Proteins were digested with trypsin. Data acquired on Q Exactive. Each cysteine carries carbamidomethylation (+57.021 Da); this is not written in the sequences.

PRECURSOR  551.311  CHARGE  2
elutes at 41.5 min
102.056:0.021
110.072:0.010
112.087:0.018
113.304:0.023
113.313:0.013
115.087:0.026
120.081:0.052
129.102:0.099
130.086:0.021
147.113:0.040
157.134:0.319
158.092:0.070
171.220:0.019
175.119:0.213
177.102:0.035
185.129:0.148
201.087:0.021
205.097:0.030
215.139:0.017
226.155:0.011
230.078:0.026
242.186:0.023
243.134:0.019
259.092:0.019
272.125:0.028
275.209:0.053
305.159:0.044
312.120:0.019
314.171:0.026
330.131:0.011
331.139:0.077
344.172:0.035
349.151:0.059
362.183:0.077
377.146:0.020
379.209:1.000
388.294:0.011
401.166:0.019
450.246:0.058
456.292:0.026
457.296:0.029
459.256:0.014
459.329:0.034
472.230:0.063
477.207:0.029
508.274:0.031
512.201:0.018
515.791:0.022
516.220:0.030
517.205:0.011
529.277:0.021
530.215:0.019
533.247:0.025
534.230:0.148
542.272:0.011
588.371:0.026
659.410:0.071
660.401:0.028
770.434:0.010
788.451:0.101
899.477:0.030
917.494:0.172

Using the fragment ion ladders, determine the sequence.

Since the precursor at m/z 551.311 has charge 2+, its neutral mass is 1100.607 Da.

y series, reading in from the C-terminus, initial value water plus a proton (19.018):
y1 147.113: +128.095 = K
y2 275.209: +128.096 = K
y3 388.294: +113.085 = L/I
y4 459.329: +71.035 = A
y5 588.371: +129.042 = E
y6 659.410: +71.039 = A
y7 788.451: +129.041 = E
y8 917.494: +129.043 = E
Subtracting the last y ion from MH+: 184.12 = tentatively A + L/I, order unknown

Series: b; read from: N-terminus; start: a proton (1.007):
b2 185.129: +184.122 = tentatively A + L/I, order unknown
b3 314.171: +129.042 = E

Sequence with mass gaps: <184.122>EEAEALKK. Mass does not tell L from I, so L stands for either.

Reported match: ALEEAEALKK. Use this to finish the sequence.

The gap of 184.122 is AL, calculated 184.121.
The peptide's calculated mass is 1100.608 Da.

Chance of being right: 99%
Peaks accounted for: 102.056 Imm-E | 129.102 y1-H2O | 130.086 y1-NH3 | 147.113 y1 | 157.134 a2 | 185.129 b2 | 272.125 internal-AEA | 275.209 y2 | 312.120 internal-EEA-H2O | 314.171 b3 | 330.131 internal-EEA | 388.294 y3 | 401.166 internal-EAEA | 450.246 y8-H2O 2+ | 459.256 y8 2+ | 459.329 y4 | 515.791 y9 2+ | 588.371 y5 | 659.410 y6 | 770.434 y7-H2O | 788.451 y7 | 899.477 y8-H2O | 917.494 y8